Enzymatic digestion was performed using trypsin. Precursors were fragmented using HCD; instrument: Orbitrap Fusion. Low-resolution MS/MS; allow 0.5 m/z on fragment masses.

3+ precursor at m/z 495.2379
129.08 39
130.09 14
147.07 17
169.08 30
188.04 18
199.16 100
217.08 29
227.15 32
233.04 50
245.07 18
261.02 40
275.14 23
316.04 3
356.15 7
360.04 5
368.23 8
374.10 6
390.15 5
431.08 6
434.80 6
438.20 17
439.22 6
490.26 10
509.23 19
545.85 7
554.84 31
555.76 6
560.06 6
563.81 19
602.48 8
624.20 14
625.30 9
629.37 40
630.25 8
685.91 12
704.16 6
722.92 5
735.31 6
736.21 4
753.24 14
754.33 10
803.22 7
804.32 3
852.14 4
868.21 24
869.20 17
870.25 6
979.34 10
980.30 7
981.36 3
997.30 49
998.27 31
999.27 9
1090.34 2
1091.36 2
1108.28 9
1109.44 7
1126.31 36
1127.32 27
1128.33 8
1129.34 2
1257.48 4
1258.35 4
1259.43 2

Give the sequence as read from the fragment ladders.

Charge 3+ and m/z 495.2379 put the neutral mass of the precursor at 1482.692 Da.

y series | from C-terminus | start H2O + H+ (19.018):
y1 147.07: +128.05 = K/Q
y2 275.14: +128.07 = K/Q
y3 438.20: +163.06 = Y
y4 509.23: +71.03 = A
y5 624.20: +114.97 = D
y6 753.24: +129.04 = E
y7 868.21: +114.97 = D
y8 997.30: +129.09 = E
y9 1126.31: +129.01 = E
y10 1257.48: +131.17 = M
From the end of the y ladder to the whole peptide (MH+): 226.22 = a gap, perhaps E + P, or L/I + L/I

Together the steps give [226.22 Da]MEEDEDAY(K/Q)(K/Q), with each open stretch written as its mass.

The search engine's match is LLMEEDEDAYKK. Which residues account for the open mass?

LL accounts for the 226.22 gap (calc. 226.168).
Calculated mass 1482.691 Da; observed 1482.692 Da.

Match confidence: very high
What each peak is:
- a2, 199.16
- y8, 997.30
- y10^2, 629.37
- y1-H2O, 129.08
- y9, 1126.31
- b2, 227.15
- y9-H2O^2, 554.84
- y8+i, 998.27
- y9+i, 1127.32
- y7, 868.21
- y2, 275.14
- y9^2, 563.81
- y4, 509.23
- y3, 438.20
- y1, 147.07
- y5, 624.20
- y6, 753.24
- y11^2, 685.91
- y8-H2O, 979.34
- y8-H2O^2, 490.26
- y6-H2O^2, 368.23
- y3+i, 439.22
- y6-H2O, 735.31
- y7^2, 434.80
- y10, 1257.48